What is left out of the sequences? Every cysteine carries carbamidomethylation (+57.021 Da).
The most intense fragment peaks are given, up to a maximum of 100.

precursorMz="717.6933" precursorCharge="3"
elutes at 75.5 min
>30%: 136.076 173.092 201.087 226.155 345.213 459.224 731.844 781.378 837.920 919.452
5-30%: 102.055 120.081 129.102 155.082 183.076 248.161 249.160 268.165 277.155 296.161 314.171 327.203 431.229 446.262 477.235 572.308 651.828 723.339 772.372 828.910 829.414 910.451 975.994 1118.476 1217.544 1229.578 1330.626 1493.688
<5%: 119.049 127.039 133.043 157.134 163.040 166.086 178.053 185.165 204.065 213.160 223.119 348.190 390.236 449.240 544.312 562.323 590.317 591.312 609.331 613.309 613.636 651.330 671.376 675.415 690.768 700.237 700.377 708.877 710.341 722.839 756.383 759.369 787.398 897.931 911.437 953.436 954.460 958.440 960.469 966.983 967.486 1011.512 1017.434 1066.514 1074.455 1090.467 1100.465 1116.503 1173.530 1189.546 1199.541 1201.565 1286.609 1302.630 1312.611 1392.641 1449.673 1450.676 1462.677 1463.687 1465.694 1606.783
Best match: EALYLVCGERGFFYTPKT
How sure: secure
Elemental formula: C100H147N23O28S | Calculated mass: 2150.0507 Da | Precursor mass error: +3.4 ppm | Bonds covered: 11 of 17 | Stretches of unproven order: G8-F13, K17-T18
Peak labels: a1 102.055, imm F 120.081, imm C(cam) 133.043, imm Y 136.076, a2 173.092, b2-H2O 183.076, LV-CO internal 185.165, b2 201.087, LV internal 213.160, PK internal 226.155, y2 248.161, LY-CO internal 249.160, LY internal 277.155, b3-H2O 296.161, b3 314.171, y3-H2O 327.203, y3 345.213, ALY internal 348.190, LYL internal 390.236, y4 446.262, a4 449.240, b4-H2O 459.224, b4 477.235, a5 562.323, b5-H2O 572.308, b5 590.317, y5-H2O 591.312, y5 609.331, y11²⁺ 651.828, b6-H2O 671.376, y12-H2O²⁺ 722.839, y12-H2O²⁺ 13C 723.339, y12²⁺ 731.844, y13-H2O²⁺ 772.372, y13²⁺ 781.378, y14-H2O²⁺ 828.910, y14-NH3²⁺ 829.414, y14²⁺ 837.920, y15-H2O²⁺ 910.451, y15²⁺ 919.452, y16-H2O²⁺ 966.983, y16-NH3²⁺ 967.486, y16²⁺ 975.994, y17²⁺ 1011.512, y12 1462.677, y12 13C 1463.687

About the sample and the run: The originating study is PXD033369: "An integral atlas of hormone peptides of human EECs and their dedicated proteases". The sample analysed here came from Homo sapiens. Lysates: urea lysis, methanol/chloroform peptide extraction; supernatants acidified. Reduction/alkylation, Oasis HLB SPE. Nano-LC C18 (Poroshell 50 cm), 95 min gradient, Orbitrap Exploris 480 DDA, stepped HCD. The sample: genotype: CPE knockout. The peptides under study were measured in the absence of a protease digestion step. Acquired on Orbitrap Exploris 480.